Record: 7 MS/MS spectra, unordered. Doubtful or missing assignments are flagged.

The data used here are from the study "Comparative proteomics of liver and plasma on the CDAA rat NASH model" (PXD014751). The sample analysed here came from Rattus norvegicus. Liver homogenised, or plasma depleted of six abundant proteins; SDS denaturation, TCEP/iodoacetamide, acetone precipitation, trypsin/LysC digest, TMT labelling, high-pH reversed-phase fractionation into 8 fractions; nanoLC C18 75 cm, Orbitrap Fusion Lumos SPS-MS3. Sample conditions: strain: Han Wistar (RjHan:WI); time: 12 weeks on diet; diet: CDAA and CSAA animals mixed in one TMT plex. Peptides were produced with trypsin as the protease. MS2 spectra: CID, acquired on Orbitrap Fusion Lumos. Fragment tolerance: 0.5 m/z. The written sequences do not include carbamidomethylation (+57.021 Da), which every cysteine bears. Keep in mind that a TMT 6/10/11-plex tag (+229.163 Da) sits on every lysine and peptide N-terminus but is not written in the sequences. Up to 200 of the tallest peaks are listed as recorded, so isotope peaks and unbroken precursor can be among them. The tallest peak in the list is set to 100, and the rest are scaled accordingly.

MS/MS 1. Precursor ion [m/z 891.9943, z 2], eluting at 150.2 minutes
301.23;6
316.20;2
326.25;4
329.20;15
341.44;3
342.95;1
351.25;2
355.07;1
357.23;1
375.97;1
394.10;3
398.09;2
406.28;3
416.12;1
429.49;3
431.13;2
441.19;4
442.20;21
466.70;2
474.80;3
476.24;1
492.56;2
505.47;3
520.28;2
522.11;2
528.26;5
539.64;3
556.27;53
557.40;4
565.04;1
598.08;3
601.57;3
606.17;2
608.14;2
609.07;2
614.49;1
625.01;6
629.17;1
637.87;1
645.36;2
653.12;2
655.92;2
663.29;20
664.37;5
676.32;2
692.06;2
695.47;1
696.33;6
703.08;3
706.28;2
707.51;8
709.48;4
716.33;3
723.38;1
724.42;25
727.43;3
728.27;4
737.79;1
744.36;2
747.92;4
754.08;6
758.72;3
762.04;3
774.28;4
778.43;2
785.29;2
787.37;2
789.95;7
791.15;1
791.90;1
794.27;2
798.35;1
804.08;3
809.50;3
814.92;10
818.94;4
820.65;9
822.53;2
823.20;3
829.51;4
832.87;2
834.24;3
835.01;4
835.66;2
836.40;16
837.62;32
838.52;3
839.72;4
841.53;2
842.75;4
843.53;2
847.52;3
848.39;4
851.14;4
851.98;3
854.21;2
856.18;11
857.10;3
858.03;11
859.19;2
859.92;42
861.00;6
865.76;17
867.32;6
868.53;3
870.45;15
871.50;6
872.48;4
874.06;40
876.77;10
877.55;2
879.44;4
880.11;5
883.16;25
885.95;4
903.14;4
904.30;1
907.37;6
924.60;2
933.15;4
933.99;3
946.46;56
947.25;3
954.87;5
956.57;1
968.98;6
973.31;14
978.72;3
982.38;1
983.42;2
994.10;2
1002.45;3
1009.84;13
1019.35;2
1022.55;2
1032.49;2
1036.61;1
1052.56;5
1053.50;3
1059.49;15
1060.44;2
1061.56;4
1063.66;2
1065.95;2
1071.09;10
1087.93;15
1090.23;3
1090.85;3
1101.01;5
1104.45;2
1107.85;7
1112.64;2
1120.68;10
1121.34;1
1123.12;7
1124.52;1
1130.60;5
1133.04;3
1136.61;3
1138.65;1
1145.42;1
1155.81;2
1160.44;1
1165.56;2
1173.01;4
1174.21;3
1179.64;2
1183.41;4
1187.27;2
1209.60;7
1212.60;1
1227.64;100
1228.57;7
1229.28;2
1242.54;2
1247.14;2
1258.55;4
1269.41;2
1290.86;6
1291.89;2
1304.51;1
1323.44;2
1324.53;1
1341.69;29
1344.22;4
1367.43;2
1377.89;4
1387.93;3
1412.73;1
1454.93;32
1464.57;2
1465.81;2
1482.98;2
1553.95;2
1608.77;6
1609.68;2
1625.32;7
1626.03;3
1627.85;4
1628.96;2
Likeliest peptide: VLNPAIGPEGLSGSSR
Confidence: 99%
Alternatives: none
Precursor mass error: -5.5 ppm | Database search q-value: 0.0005 | Protein: Glucokinase regulatory protein (Gckr, Q07071) | Protein positions: 244-259
Fragment matches:
1227.64 y13
946.46 y10
556.27 b3
837.62 b6
1454.93 y15
1341.69 y14
724.42 b5
883.16 precursor-H2O++
442.20 b2
663.29 y7
1059.49 y11
329.20 b1
1120.68 b9
820.65 b6-NH3
1228.57 y13 iso1
1209.60 y13-H2O
301.23 a1
1608.77 b15
1130.60 y12
664.37 y7 iso1
528.26 a3
557.40 b3 iso1
809.50 a6
838.52 b6 iso1
406.28 y4
1060.44 y11 iso1
1609.68 b15 iso1

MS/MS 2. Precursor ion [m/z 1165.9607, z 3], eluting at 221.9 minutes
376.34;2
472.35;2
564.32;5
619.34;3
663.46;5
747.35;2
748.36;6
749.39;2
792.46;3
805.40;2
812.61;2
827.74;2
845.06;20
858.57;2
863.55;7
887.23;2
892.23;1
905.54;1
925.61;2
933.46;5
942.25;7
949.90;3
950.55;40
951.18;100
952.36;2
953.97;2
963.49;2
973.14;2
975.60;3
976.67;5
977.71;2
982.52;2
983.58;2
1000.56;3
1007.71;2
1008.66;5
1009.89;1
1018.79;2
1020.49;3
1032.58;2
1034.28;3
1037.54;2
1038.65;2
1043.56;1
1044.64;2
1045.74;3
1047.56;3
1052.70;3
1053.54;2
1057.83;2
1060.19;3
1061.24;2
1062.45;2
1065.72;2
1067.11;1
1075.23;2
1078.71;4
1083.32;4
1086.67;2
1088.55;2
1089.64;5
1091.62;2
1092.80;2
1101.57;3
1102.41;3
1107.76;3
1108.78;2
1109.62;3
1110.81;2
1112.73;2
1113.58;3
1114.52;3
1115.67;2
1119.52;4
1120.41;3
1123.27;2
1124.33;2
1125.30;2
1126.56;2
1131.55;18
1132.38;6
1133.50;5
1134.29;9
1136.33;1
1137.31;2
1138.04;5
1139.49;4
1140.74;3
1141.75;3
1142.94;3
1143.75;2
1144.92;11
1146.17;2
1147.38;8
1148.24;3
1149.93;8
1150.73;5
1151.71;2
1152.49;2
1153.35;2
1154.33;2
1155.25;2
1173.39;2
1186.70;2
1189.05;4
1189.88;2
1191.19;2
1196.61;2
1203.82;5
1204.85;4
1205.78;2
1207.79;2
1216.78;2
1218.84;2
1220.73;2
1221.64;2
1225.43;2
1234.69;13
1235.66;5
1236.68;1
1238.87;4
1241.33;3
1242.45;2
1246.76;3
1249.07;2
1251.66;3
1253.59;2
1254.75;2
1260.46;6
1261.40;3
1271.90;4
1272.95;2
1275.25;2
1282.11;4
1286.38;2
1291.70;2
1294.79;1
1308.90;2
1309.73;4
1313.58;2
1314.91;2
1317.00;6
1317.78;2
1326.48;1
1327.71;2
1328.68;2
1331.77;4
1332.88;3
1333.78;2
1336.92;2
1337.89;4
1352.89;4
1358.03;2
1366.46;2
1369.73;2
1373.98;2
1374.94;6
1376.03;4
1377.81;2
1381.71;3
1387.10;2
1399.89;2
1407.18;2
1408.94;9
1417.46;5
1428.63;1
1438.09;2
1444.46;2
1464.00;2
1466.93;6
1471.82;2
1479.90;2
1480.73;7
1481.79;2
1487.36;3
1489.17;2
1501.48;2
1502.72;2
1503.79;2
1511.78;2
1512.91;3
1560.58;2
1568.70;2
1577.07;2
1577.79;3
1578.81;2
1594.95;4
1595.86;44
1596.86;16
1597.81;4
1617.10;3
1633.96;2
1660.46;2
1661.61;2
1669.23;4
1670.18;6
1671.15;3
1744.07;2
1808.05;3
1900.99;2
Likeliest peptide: IEFEGQSVDFVDPN(deam)KQNLIAEVSTK
Confidence: 95%
Alternatives: none
Precursor mass error: -4.3 ppm | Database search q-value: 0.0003 | Protein: Carbamoyl-phosphate synthase [ammonia], mitochondrial (Cps1, P07756) | Protein positions: 183-207
Fragment matches:
951.18 y13++
1595.86 b12
845.06 y11++
1131.55 y16++
1596.86 b12 iso1
1234.69 b9
1408.94 b21-NH3++
1480.73 b11
863.55 y6
748.36 b4
976.67 y7
564.32 y3
933.46 b6
1008.66 y14++
1089.64 y8
663.46 y4
1235.66 b9 iso1
1203.82 y9
1204.85 y9 iso1
1331.77 y10
1332.88 y10 iso1
1512.91 y23++
619.34 b3
1381.71 b10
792.46 y5
1020.49 b7
376.34 y1
977.71 y7 iso1
472.35 b2
749.39 b4 iso1
1481.79 b11 iso1

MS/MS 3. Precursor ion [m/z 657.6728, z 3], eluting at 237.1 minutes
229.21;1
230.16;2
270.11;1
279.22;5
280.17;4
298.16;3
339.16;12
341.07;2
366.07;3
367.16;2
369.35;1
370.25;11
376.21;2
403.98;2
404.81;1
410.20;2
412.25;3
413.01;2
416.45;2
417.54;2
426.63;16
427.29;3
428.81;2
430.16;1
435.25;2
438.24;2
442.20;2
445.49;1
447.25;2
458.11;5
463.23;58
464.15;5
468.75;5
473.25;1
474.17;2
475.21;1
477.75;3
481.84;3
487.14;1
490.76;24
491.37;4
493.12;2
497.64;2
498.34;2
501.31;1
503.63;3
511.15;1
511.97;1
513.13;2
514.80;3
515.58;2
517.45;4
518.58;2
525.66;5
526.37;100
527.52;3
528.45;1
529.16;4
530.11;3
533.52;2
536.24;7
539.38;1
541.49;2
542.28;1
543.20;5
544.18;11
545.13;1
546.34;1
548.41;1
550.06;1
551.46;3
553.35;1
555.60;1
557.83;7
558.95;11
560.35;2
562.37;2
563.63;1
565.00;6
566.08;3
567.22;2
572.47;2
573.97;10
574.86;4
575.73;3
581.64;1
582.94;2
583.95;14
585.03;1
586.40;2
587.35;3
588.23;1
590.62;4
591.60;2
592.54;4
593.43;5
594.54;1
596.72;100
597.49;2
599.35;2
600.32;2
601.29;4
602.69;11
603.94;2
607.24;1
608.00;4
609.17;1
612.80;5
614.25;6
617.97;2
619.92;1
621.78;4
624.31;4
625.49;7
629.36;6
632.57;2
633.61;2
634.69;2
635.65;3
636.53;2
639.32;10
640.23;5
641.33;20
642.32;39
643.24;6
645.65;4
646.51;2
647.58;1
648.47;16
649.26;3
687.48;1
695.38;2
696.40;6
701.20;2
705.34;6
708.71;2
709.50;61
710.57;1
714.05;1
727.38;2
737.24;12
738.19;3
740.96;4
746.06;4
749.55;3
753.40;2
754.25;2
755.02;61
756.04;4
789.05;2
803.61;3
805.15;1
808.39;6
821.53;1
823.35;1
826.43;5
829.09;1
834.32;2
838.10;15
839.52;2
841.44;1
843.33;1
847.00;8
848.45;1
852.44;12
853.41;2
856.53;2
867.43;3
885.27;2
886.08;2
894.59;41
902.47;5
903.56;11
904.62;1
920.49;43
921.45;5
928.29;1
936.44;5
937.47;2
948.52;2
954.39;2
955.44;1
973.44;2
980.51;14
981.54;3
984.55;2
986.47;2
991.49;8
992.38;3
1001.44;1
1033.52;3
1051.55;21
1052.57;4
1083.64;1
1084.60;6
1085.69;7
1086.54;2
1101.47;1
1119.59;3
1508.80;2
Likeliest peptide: DAPEPLQAPTCVPSLF
Confidence: 90%
Alternatives: none
Precursor mass error: -2.9 ppm | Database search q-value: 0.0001
Fragment matches:
526.37 b8++
755.02 b12++
463.23 y4
920.49 y8
894.59 b15-H2O++
642.32 b4
490.76 b7++
1051.55 b8
426.63 b6++
838.10 b14-H2O++
980.51 b7
852.44 b6
370.25 b5++
903.56 b15++
991.49 y9
643.24 b4 iso1
279.22 y2
464.15 y4 iso1
921.45 y8 iso1
1052.57 b8 iso1
624.31 b4-H2O
992.38 y9 iso1
1119.59 y10
981.54 b7 iso1
1033.52 b8-H2O
562.37 y5
1508.80 b12
853.41 b6 iso1

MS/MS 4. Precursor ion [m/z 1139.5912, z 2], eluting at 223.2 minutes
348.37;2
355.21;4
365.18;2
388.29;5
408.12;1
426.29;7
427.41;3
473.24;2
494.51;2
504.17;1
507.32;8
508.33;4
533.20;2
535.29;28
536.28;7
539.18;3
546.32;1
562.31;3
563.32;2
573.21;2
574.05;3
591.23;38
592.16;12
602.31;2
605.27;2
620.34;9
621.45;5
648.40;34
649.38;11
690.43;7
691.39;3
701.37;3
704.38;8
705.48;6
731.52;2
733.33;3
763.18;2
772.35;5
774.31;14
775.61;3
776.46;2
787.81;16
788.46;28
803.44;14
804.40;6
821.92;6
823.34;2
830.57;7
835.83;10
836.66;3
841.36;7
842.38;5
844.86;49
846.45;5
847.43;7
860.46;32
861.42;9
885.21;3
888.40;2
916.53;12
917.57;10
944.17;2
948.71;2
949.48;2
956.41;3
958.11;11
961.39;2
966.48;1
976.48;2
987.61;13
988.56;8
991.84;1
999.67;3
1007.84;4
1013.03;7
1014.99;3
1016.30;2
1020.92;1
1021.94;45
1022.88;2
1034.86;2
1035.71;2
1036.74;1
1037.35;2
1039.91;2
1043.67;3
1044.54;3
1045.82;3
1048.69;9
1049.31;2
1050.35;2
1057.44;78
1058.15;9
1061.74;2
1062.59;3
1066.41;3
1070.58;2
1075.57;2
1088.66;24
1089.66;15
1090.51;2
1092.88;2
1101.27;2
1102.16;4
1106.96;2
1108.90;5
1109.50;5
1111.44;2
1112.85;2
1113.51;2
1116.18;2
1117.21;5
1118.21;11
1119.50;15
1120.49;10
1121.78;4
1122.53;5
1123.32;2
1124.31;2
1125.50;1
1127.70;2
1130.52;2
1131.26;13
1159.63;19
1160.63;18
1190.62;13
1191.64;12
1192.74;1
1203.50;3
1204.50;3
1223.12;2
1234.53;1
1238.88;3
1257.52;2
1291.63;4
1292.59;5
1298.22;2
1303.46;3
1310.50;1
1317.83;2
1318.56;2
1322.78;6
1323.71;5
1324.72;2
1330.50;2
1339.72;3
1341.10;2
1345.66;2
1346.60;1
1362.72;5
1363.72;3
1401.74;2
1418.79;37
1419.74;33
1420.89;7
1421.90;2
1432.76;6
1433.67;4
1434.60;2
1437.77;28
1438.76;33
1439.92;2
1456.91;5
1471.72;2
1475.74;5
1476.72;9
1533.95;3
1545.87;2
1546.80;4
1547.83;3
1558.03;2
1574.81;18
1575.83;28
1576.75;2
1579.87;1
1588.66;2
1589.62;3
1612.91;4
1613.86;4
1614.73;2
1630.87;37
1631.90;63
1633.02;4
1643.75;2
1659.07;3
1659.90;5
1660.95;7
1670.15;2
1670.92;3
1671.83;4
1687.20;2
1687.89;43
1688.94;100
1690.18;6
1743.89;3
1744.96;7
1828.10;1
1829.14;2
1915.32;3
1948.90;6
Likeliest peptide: TGFIPDTNDLELLSSGVDR
Confidence: 65%
Alternatives: other, 35%
Fragment matches:
1057.44 b8-H2O
1630.87 y15
1418.79 y13
648.40 b4
1419.74 y13 iso1
860.46 b6
535.29 b3
1088.66 y10
1089.66 y10 iso1
1190.62 b9
1191.64 b9 iso1
649.38 b4 iso1
620.34 y6
861.42 b6 iso1
507.32 a3
536.28 b3 iso1
1432.76 b11
388.29 b2
846.45 y8
1433.67 b11 iso1
1743.89 y16
733.33 y7
1075.57 b8
1401.74 y13-NH3

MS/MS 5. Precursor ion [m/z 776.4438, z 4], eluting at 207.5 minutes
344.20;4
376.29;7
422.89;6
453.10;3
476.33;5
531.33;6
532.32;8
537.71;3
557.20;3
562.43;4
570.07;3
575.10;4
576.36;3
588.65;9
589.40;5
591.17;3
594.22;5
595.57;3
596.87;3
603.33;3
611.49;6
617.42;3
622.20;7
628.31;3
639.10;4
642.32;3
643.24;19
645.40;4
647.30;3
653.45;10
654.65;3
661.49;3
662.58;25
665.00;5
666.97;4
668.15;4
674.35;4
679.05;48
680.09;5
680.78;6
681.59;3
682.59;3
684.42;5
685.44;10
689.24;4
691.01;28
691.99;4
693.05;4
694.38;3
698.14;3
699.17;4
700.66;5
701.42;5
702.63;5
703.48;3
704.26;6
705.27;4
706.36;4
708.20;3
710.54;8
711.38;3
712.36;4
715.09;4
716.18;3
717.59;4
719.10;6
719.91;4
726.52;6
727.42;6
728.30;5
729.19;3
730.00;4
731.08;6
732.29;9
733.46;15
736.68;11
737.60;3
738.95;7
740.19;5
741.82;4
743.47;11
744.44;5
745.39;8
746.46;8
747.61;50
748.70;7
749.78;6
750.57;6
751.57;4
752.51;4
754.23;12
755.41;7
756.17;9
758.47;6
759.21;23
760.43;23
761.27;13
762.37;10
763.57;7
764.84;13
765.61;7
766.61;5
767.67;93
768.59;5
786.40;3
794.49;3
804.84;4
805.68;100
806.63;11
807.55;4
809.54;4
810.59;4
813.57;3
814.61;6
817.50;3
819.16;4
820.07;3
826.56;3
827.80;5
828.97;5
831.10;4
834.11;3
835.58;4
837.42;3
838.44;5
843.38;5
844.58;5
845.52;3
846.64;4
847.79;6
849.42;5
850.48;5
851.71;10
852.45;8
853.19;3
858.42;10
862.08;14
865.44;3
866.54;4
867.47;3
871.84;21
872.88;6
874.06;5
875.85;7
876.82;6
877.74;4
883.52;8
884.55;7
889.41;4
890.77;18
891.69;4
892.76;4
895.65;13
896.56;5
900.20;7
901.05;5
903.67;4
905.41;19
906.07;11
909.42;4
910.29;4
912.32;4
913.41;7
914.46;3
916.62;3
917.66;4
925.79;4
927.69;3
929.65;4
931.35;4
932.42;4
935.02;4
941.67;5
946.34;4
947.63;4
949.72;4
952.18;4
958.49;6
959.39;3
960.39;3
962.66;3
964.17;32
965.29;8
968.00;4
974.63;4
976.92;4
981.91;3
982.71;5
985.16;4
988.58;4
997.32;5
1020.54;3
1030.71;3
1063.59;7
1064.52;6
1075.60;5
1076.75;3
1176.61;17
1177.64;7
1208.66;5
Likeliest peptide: FVSGCDPAIM(ox)GIGPVPAITGALKK
Confidence: 99%
Alternatives: none
Precursor mass error: -4.1 ppm | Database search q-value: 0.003 | Protein: 3-ketoacyl-CoA thiolase, mitochondrial (Acaa2, P13437) | Protein positions: 283-306
Fragment matches:
805.68 y12++
747.61 b12++
679.05 y9++
964.17 y15++
691.01 b11++
662.58 b10++
643.24 y15+++
890.77 y14++
1176.61 b9
733.46 y2
862.08 y13++
1177.64 b9 iso1
376.29 y1
476.33 b2
917.66 y4
846.64 y3

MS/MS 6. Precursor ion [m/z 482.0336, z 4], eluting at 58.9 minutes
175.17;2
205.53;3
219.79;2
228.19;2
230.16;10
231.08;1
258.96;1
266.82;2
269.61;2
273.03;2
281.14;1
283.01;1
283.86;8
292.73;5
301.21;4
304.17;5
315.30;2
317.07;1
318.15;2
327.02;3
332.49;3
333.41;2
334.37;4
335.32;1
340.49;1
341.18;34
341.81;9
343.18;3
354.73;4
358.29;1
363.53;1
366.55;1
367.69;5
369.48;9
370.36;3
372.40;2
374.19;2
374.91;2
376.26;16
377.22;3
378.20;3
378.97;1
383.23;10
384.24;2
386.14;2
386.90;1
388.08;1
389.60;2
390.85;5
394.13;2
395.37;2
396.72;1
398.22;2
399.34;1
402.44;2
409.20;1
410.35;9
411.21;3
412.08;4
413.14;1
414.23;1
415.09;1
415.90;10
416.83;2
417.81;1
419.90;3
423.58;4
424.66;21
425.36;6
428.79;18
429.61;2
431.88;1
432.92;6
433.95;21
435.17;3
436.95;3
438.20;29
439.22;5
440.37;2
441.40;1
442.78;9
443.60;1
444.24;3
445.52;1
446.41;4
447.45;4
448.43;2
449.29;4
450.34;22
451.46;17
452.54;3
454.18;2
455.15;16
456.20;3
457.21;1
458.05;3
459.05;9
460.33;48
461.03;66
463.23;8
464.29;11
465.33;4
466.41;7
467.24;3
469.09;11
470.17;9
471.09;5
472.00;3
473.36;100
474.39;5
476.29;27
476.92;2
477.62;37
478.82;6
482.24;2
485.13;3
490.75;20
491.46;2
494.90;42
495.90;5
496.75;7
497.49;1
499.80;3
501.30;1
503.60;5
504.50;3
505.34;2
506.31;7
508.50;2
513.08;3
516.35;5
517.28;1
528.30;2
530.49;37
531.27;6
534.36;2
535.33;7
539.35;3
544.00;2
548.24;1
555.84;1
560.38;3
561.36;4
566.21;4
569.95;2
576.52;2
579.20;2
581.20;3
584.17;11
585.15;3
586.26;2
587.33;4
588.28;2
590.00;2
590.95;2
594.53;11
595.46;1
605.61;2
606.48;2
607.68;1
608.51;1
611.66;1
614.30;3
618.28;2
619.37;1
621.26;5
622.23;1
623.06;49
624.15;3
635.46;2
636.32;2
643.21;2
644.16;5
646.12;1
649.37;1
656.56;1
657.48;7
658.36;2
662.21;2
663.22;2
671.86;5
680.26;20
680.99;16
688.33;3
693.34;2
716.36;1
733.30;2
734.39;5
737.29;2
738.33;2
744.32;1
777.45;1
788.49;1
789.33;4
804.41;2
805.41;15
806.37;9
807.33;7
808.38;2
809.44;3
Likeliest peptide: AHQN(deam)GQASAKPK
Confidence: 90%
Alternatives: none
Precursor mass error: -2.4 ppm | Protein: Peroxisomal bifunctional enzyme (Ehhadh, P07896) | Protein positions: 350-361
Fragment matches:
473.36 y2
623.06 y8++
460.33 b7-H2O++
494.90 y5++
530.49 y6++
477.62 precursor-H2O++++
341.18 b4++
438.20 b2
433.95 b6++
424.66 b6-H2O++
680.26 y9++
376.26 y1
469.09 b7++
594.53 y7++
415.90 y3++ or y8+++
283.86 b3++
439.22 b2 iso1
474.39 y2 iso1
566.21 b3
301.21 b1
377.22 y1 iso1

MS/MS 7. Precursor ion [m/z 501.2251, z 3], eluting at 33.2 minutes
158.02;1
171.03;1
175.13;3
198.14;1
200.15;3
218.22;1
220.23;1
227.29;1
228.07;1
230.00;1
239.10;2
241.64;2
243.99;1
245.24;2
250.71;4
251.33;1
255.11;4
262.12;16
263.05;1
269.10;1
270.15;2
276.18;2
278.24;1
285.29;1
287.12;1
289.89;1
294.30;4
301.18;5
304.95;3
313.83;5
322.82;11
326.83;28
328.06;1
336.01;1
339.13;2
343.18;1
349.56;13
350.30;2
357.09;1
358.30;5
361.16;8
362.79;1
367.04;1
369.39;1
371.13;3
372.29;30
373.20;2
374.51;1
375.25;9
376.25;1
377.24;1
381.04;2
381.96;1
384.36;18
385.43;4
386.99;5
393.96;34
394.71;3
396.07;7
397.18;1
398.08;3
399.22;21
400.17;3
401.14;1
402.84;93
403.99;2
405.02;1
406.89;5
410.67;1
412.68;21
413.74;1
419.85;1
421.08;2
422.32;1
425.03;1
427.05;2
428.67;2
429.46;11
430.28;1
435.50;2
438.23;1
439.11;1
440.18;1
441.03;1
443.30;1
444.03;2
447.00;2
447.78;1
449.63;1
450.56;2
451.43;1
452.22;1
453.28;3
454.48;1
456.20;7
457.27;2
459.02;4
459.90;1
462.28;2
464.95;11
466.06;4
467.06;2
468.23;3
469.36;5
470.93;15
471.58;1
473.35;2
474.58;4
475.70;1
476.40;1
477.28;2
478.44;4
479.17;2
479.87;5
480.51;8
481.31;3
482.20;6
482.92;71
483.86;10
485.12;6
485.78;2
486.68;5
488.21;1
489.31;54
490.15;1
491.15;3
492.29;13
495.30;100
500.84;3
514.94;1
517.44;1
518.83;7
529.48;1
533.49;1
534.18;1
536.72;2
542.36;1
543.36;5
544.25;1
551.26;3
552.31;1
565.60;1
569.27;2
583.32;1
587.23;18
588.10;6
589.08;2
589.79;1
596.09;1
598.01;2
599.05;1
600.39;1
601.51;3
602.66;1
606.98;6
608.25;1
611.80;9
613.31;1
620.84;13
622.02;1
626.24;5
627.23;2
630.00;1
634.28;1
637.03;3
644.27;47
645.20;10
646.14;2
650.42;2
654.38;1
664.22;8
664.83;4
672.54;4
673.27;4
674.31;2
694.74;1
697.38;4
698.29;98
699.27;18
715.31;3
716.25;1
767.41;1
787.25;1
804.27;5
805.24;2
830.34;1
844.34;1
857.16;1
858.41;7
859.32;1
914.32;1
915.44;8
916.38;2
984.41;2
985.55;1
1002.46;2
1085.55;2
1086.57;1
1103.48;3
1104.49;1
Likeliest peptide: AAGDGD(-h2o)CGSTHSR
Confidence: 80%
Alternatives: AAGD(-h2o)GDCGSTHSR, 10%
Protein: Triokinase/FMN cyclase (Tkfc, Q4KLZ6) | Protein positions: 398-410
Fragment matches, taking the likeliest candidate:
495.30 precursor-H2O+++
698.29 b6
402.84 y7++
644.27 y6
372.29 b2
399.22 y3
587.23 y5
699.27 b6 iso1
262.12 y2
349.56 b6++
620.84 b11++
322.82 y6++
645.20 y6 iso1
611.80 b11-H2O++
664.22 b12++
915.44 b8
858.41 b7
588.10 y5 iso1
482.20 y4-H2O
804.27 y7
301.18 b1
1103.48 b10
175.13 y1
400.17 y3 iso1
373.20 b2 iso1
1002.46 b9
569.27 y5-H2O
984.41 b9-H2O
805.24 y7 iso1
916.38 b8 iso1
1104.49 b10 iso1
859.32 b7 iso1
985.55 b9-H2O iso1